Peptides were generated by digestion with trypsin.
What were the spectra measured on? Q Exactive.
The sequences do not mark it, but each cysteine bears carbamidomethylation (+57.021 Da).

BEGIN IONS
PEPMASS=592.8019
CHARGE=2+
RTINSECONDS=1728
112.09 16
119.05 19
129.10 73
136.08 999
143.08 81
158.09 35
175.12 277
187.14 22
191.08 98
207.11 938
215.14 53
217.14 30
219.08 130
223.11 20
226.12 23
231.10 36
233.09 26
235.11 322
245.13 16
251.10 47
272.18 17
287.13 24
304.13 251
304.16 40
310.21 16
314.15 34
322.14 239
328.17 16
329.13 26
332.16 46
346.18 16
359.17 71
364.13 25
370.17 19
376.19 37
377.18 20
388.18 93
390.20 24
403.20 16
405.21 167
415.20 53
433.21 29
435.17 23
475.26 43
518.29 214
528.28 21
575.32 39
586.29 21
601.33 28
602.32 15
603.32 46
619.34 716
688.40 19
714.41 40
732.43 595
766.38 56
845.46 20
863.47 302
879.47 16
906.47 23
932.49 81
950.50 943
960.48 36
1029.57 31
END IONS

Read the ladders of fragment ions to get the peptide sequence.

Precursor (2+) at m/z 592.8019: neutral mass 1183.589 Da.

y series, C-terminal residue first, counted from water plus a proton (19.018):
y1 175.12: +156.10 = R
y2 304.16: +129.04 = E
y3 405.21: +101.05 = T
y4 518.29: +113.08 = L/I
y5 619.34: +101.05 = T
y6 732.43: +113.09 = L/I
y7 863.47: +131.04 = M
y8 950.50: +87.03 = S
MH+ - last y ion: 234.10 = a gap, perhaps A + Y, or F + S, or H + P

From a start of one proton (1.007), the b ions read from the N-terminal end:
b2 235.11: +234.10 = a gap, perhaps A + Y, or F + S, or H + P
b3 322.14: +87.03 = S

Result: [234.10 Da]SMLTLTER, incomplete where a mass is shown. L = Leu or Ile.

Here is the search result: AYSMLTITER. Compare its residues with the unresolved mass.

Gap 234.10 -> AY (234.100)
The whole peptide comes to 1183.591 Da, against 1183.589 measured.

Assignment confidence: confident, 99%
Fragment annotation: immonium R-NH3 = 112.09 | immonium Y = 136.08 | y1-NH3 = 158.09 | y1 = 175.12 | int(LT-CO) = 187.14 | int(SM-CO) = 191.08 | a2 = 207.11 | int(LT) = 215.14 | int(ML-CO) = 217.14 | int(SM) = 219.08 | int(YS-CO) = 223.11 | int(TE) = 231.10 | int(YS-H2O) = 233.09 | b2 = 235.11 | int(ML) = 245.13 | int(YS) = 251.10 | y2-NH3 = 287.13 | b3-H2O = 304.13 | y2 = 304.16 | int(SML-H2O) = 314.15 | b3 = 322.14 | int(MLT-H2O) = 328.17 | int(SML) = 332.16 | int(MLT) = 346.18 | y3-NH3 = 388.18 | y3 = 405.21 | int(SMLT) = 433.21 | b4-H2O = 435.17 | y4 = 518.29 | y5-H2O = 601.33 | y5-NH3 = 602.32 | y5 = 619.34 | y6-H2O = 714.41 | y6 = 732.43 | y7-H2O = 845.46 | y7 = 863.47 | y8-H2O = 932.49 | y8 = 950.50